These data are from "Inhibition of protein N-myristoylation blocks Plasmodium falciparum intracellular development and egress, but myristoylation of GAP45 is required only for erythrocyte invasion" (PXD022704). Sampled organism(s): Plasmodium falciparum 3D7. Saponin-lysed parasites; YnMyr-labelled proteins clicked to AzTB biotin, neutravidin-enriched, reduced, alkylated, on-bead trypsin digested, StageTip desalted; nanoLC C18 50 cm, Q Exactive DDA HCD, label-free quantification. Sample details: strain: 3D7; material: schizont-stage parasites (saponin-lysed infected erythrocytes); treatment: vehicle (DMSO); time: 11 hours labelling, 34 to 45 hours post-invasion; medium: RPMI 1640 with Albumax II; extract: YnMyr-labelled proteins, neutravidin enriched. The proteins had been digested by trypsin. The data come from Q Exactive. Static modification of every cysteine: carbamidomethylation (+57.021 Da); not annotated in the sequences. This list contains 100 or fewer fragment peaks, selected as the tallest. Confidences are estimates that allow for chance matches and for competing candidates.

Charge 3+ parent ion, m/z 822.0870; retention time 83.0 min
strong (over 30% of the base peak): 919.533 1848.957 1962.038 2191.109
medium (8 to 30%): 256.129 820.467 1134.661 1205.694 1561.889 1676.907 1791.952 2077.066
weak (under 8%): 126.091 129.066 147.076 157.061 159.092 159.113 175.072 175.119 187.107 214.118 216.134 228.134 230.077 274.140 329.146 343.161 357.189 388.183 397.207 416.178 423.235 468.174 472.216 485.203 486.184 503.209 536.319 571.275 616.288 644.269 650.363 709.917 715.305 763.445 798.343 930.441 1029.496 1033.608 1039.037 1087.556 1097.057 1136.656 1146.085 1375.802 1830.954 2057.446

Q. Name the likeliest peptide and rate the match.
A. SSVNDIGDDWKATRVGINIFTR - 0.99

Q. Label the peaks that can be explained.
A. 1848.957 (y16); 919.533 (y8); 2191.109 (y19); 1962.038 (y17); 820.467 (y7); 2077.066 (y18); 1561.889 (y13); 1676.907 (y14); 256.129 (b3-18); 1791.952 (y15); 329.146 (VND internal); 650.363 (y5); 503.209 (b5); 1375.802 (y12); 1830.954 (y16-18); 486.184 (b5-17); 175.072 (b2); 343.161 (NDI internal); 214.118 (VN internal); 230.077 (ND internal); 1087.556 (y19-17^2); 423.235 (y3); 228.134 (IN internal); 175.119 (y1); 485.203 (b5-18); 274.140 (b3); 147.076 (a2); 159.092 (imm W); 616.288 (b6); 157.061 (b2-18); 159.113 (SV-28 internal); 388.183 (b4); 536.319 (y4); 1039.037 (y18^2); 187.107 (SV internal); 763.445 (y6); 416.178 (SVND internal)

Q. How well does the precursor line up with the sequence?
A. Error in ppm: -4.6 (calculated m/z 822.0908).

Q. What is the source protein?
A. Avidin (AVD, P02701, Gallus gallus), residues 125 to 146.